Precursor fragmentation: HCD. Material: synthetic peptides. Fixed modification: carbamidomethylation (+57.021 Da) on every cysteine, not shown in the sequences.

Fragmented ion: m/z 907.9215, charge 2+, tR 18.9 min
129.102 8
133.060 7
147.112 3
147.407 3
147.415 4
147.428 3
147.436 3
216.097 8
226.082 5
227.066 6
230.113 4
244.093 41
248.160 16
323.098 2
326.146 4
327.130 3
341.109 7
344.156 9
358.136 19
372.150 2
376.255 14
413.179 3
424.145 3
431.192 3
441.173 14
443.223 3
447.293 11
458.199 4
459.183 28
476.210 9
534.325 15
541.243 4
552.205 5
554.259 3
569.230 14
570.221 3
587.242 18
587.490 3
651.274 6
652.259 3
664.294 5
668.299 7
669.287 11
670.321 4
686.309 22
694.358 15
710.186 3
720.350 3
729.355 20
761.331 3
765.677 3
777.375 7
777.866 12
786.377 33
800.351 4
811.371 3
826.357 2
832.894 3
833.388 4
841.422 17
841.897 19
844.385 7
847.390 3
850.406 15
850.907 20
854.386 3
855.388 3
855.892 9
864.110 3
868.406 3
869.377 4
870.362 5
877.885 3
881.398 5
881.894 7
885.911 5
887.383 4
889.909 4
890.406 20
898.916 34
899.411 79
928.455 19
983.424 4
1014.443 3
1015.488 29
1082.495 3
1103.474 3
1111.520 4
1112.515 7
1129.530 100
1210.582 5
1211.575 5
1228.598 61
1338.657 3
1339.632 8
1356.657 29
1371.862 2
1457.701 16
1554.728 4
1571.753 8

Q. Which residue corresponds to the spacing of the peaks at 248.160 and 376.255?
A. The match is lysine (K): gap 128.095, residue mass 128.095.

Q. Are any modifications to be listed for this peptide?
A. No, none to report.

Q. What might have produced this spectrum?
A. DQNTQVNSSFCSAKTK - confident

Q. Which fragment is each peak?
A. y1+ +K (147.11), y2+ +T (248.16), y3+ +K (376.26), y4+ +A (447.29), y5+ +S (534.33), y6+ +C (694.36), y7+ +F (841.42), y8+ +S (928.46), y9+ +S (1015.49), y10+ +N (1129.53), y11+ +V (1228.60), y12+ +Q (1356.66), y13+ +T (1457.70), y13++ (729.36), y14+ +N (1571.75), y14++ (786.38), y15++ +Q (850.41), b2+ +DQ (244.09), b3+ +N (358.14), b4+ +T (459.18), b5+ +Q (587.24), b6+ +V (686.31), b7+ +N (800.35), b8+ +S (887.38), y1-H2O+ (129.10), y10-H2O+ (1111.52), y11-H2O+ (1210.58), y11-NH3+ (1211.58), y12-H2O+ (1338.66), y12-NH3+ (1339.63), y12-NH3++ (670.32), y13-H2O++ (720.35), y14-NH3+ (1554.73), y14-H2O++ (777.38), y14-NH3++ (777.87), y15-NH3++ (841.90), b2-H2O+ (226.08), b2-NH3+ (227.07), b3-NH3+ (341.11), b4-H2O+ (441.17), b5-H2O+ (569.23), b5-NH3+ (570.22), b6-H2O+ (668.30), b6-NH3+ (669.29), b8-H2O+ (869.38), b8-NH3+ (870.36), b10-H2O+ (1103.47), b15-NH3++ (826.36), a2+ (216.10), a4+ (431.19), prec-H2O++ (898.92), prec-NH3++ (899.41), int. TQ (230.11), int. QNT-H2O (326.15), int. QNT (344.16), int. NTQV (443.22), y15++ isotope (850.91)

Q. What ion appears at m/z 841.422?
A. The signal at m/z 841.422 is annotated y7+: the last 7 residues (FCSAKTK), charge 1+.

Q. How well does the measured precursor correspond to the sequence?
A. The computed m/z is 907.9205; the error is therefore +1.1 ppm.

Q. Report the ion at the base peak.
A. Peak m/z 1129.530 -> y10+: the last 10 residues (NSSFCSAKTK), charge 1+.

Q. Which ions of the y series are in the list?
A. y1, y2, y3, y4, y5, y6, y7, y8, y9, y10, y11, y12, y13, y14 and y15.